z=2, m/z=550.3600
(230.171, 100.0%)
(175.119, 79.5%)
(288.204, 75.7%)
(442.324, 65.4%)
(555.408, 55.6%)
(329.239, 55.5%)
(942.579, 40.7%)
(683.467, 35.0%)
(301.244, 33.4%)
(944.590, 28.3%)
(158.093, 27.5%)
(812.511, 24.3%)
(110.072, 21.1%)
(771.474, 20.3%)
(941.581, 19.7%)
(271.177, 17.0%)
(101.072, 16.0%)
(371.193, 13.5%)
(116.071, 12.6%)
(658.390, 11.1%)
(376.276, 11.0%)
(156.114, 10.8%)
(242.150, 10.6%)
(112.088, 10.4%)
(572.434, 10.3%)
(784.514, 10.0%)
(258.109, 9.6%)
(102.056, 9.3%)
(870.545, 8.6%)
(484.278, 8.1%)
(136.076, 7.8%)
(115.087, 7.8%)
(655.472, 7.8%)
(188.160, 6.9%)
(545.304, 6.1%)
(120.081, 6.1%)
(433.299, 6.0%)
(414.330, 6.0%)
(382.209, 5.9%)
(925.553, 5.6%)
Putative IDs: {"(+229.16)-VILQELR": 0.99}
Modifications: a TMT 6/10/11-plex tag on the N-terminus; Formula: C47[13C]4H91N12[15N]O13; Calculated monoisotopic mass: 1098.6964 Da; Mass error: +8.2 ppm; Matched intensity: 77%; Bonds covered: 6 of 6; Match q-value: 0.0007; Measured neutral mass: 1098.705 Da; Order not fixed by the main ion series: none
Ions assigned:
(230.171, 100.0%) "tag ion"
(175.119, 79.5%) "y1"
(288.204, 75.7%) "y2"
(442.324, 65.4%) "b2"
(555.408, 55.6%) "b3"
(329.239, 55.5%) "b1"
(942.579, 40.7%) "none"
(683.467, 35.0%) "b4"
(301.244, 33.4%) "a1"
(944.590, 28.3%) "none"
(158.093, 27.5%) "y1-NH3"
(812.511, 24.3%) "b5"
(110.072, 21.1%) "none"
(771.474, 20.3%) "y6"
(941.581, 19.7%) "none"
(271.177, 17.0%) "y2-NH3"
(101.072, 16.0%) "imm(Q)"
(371.193, 13.5%) "int LQE"
(116.071, 12.6%) "none"
(658.390, 11.1%) "y5"
(376.276, 11.0%) "none"
(156.114, 10.8%) "none"
(242.150, 10.6%) "int LQ"
(112.088, 10.4%) "imm(R-NH3)"
(572.434, 10.3%) "none"
(784.514, 10.0%) "a5"
(258.109, 9.6%) "int QE"
(102.056, 9.3%) "imm(E)"
(870.545, 8.6%) "none"
(484.278, 8.1%) "int ILQE"
(136.076, 7.8%) "none"
(115.087, 7.8%) "none"
(655.472, 7.8%) "a4"
(188.160, 6.9%) "none"
(545.304, 6.1%) "y4"
(120.081, 6.1%) "none"
(433.299, 6.0%) "none"
(414.330, 6.0%) "a2"
(382.209, 5.9%) "none"
(925.553, 5.6%) "none"

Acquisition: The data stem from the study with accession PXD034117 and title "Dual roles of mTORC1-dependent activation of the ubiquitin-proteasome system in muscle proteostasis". In terms of species, the sample is from Mus musculus. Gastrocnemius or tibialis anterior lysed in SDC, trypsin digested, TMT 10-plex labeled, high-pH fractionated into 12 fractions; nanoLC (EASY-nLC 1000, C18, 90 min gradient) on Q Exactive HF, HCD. Sample details: material: skeletal muscle. The digest was prepared with trypsin. Instrument = Q Exactive HF.